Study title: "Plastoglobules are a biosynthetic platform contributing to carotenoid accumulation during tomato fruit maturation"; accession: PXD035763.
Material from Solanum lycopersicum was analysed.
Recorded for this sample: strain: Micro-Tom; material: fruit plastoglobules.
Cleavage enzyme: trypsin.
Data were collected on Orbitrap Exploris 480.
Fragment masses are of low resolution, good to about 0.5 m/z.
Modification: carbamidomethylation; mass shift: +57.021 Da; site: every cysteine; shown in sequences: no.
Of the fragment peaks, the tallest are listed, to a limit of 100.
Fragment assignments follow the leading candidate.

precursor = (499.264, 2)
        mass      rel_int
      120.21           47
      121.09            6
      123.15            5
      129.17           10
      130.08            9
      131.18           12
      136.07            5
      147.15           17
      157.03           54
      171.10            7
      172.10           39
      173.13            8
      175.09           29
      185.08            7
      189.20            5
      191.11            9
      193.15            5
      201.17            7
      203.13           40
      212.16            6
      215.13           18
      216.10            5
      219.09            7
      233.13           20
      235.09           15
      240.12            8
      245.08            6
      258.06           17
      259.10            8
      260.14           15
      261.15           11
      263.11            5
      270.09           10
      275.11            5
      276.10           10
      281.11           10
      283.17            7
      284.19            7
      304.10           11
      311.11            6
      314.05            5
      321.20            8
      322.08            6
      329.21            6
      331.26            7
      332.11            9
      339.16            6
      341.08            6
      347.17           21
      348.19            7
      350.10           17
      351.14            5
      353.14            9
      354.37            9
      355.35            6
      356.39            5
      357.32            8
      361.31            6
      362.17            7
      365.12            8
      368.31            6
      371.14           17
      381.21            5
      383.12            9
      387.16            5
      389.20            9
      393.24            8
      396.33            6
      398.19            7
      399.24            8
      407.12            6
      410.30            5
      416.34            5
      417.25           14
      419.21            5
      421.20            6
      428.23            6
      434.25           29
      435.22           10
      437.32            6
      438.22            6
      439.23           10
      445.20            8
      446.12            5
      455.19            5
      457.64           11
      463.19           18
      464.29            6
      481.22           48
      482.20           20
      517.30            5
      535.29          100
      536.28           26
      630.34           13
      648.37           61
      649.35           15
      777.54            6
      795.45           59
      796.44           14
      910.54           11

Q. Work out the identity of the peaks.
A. 147.15 (y1 +K), 260.14 (y2 +L), 347.17 (y3 +S), 434.25 (y4 +S), 535.29 (y5 +T), 648.37 (y6 +L), 795.45 (y7 +F), 910.54 (y8 +D), 203.13 (b2 +SD), 350.10 (b3 +F), 463.19 (b4 +L), 129.17 (y1-H2O), 329.21 (y3-H2O), 417.25 (y4-NH3), 517.30 (y5-H2O), 630.34 (y6-H2O), 185.08 (b2-H2O), 332.11 (b3-H2O), 445.20 (b4-H2O), 175.09 (a2), 120.21 (F immonium), 351.14 (b3 13C), 435.22 (y4 13C), 464.29 (b4 13C), 536.28 (y5 13C), 649.35 (y6 13C), 796.44 (y7 13C)

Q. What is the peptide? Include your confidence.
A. SDFLTSSLK
Confidence in the match: 99%
Other possibilities: none close

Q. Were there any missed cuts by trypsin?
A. No missed cleavages.

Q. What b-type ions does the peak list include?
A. b2, b3 and b4.

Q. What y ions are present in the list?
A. y1, y2, y3, y4, y5, y6, y7 and y8.